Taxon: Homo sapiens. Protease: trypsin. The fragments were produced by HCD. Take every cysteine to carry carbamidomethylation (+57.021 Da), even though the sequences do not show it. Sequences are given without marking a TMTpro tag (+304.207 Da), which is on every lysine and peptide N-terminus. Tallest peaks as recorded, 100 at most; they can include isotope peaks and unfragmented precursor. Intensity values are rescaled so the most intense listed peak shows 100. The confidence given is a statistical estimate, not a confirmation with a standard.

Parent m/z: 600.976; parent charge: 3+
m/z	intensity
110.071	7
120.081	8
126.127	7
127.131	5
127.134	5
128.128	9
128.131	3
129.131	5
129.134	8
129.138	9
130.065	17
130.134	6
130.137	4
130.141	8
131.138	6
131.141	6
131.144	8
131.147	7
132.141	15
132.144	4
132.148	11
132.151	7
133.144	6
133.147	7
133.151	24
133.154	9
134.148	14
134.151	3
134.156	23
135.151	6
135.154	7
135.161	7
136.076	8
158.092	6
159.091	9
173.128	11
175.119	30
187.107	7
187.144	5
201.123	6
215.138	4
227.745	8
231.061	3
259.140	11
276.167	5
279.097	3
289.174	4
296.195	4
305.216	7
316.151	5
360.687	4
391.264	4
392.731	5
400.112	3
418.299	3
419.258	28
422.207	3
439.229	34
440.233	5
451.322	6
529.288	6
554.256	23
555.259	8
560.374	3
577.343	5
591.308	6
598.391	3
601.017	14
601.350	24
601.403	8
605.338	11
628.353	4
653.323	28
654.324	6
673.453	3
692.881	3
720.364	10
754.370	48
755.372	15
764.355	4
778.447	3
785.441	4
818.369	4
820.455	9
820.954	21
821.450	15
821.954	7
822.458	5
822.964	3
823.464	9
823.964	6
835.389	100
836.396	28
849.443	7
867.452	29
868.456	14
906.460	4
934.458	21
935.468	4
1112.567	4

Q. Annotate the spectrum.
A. 835.389 -> b4, 754.370 -> y6, 439.229 -> y3, 175.119 -> y1, 867.452 -> y7, 419.258 -> b1, 653.323 -> y5, 836.396 -> b4 isotope, 133.151 -> reporter ion, 554.256 -> y4, 134.156 -> reporter ion, 934.458 -> b5, 755.372 -> y6 isotope, 132.141 -> reporter ion, 134.148 -> reporter ion, 868.456 -> y7 isotope, 605.338 -> b2, 132.148 -> reporter ion, 173.128 -> TV-CO internal, 259.140 -> y2-NH3, 720.364 -> b3, 128.128 -> reporter ion, 159.091 -> imm W, 129.138 -> reporter ion, 133.154 -> reporter ion, 131.144 -> reporter ion, 555.259 -> y4 isotope, 129.134 -> reporter ion, 130.141 -> reporter ion, 136.076 -> imm Y, 133.147 -> reporter ion, 132.151 -> reporter ion, 135.161 -> reporter ion, 305.216 -> cleaved tag, 131.147 -> reporter ion, 849.443 -> y7-H2O, 126.127 -> reporter ion, 135.154 -> reporter ion, 133.144 -> reporter ion, 131.138 -> reporter ion, 131.141 -> reporter ion, 654.324 -> y5 isotope, 158.092 -> y1-NH3, 130.134 -> reporter ion, 201.123 -> TV internal, 135.151 -> reporter ion, 127.134 -> reporter ion, 440.233 -> y3 isotope, 129.131 -> reporter ion, 276.167 -> y2, 316.151 -> TVD internal, 127.131 -> reporter ion, 577.343 -> a2, 187.144 -> LT-CO internal, 130.137 -> reporter ion, 906.460 -> a5, 818.369 -> b4-NH3, 215.138 -> LT internal, 935.468 -> b5 isotope, 391.264 -> a1, 132.144 -> reporter ion, 422.207 -> y3-NH3, 134.151 -> reporter ion, 128.131 -> reporter ion, 231.061 -> DD internal, 279.097 -> DY internal

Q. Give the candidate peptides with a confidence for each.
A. NWDDVLTVDYTR (confidence 0.99)

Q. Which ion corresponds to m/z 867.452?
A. The signal at m/z 867.452 is annotated y7: the last 7 residues (LTVDYTR), charge 1+.